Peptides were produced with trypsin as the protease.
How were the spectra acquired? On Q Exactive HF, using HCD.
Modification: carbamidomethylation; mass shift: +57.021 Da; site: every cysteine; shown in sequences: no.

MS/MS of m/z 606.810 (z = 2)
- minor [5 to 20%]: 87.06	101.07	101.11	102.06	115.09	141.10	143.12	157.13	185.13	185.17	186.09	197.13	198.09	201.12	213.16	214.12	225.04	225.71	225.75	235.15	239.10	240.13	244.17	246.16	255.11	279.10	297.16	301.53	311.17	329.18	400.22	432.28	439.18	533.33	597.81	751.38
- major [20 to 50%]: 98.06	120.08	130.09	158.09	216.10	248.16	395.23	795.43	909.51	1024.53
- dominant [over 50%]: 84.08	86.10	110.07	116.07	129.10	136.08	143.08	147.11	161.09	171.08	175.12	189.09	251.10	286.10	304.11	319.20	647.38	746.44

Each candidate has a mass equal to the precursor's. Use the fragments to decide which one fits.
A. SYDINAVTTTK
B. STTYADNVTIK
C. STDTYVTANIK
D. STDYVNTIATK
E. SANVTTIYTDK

Pick D, STDYVNTIATK.

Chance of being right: 0.99
Marked peaks: 129.10 y1-H2O; 161.09 a2; 286.10 b3-H2O; 171.08 b2-H2O; 136.08 Imm-Y; 647.38 y6; 84.08 Imm-K-NH3; 746.44 y7; 86.10 Imm-L/I; 319.20 y3; 189.09 b2; 304.11 b3; 147.11 y1; 251.10 DY-CO internal; 248.16 y2; 130.09 y1-NH3; 909.51 y8; 1024.53 y9; 216.10 NT internal; 432.28 y4; 279.10 DY internal; 87.06 Imm-N; 214.12 VN internal; 185.13 IA internal; 329.18 NTI internal; 311.17 NTI-H2O internal; 198.09 NT-H2O internal; 157.13 IA-CO internal; 400.22 NTIA internal; 597.81 p-H2O²⁺; 101.11 Imm-K; 533.33 y5